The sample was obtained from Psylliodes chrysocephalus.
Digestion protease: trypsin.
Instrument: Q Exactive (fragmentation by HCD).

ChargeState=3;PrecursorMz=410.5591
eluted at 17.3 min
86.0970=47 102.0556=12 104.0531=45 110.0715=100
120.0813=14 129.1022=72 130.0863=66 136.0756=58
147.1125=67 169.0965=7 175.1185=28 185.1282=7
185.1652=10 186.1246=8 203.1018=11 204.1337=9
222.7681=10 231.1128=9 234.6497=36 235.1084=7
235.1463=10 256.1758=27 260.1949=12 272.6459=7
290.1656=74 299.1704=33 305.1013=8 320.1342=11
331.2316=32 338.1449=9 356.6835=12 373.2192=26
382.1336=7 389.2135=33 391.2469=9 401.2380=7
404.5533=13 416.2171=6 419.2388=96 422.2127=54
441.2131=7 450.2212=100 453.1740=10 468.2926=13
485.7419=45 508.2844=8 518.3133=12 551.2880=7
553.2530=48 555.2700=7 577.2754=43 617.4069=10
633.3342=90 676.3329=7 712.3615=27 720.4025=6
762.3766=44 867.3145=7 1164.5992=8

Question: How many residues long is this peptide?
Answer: The peptide has 10 residues.

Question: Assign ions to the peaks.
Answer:
  147.1125 y1
  260.1949 y2
  331.2316 y3
  468.2926 y4
  234.6497 y4^2+
  299.1704 y5^2+
  712.3615 y6
  356.6835 y6^2+
  256.1758 b2
  419.2388 b3
  633.3342 b5
  762.3766 b6
  450.2212 b7^2+
  485.7419 b8^2+
  129.1022 y1-18
  130.0863 y1-17
  290.1656 y5-18^2+
  441.2131 b7-18^2+
  391.2469 a3
  404.5533 prec-18^3+
  185.1282 internal AL
  320.1342 internal EHA-18
  338.1449 internal EHA
  382.1336 internal DEH
  453.1740 internal DEHA
  86.0970 imm. L/I
  102.0556 imm. E
  110.0715 imm. H
  136.0756 imm. Y

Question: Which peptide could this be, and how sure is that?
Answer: RVYVDEHALK, very high

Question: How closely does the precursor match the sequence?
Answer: -0.8 ppm, based on a calculated m/z of 410.5594.

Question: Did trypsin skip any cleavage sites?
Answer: The number of missed sites is 1: after R1.

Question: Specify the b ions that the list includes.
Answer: b2, b3, b5, b6, b7 and b8.

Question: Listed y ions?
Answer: y1, y2, y3, y4, y5 and y6.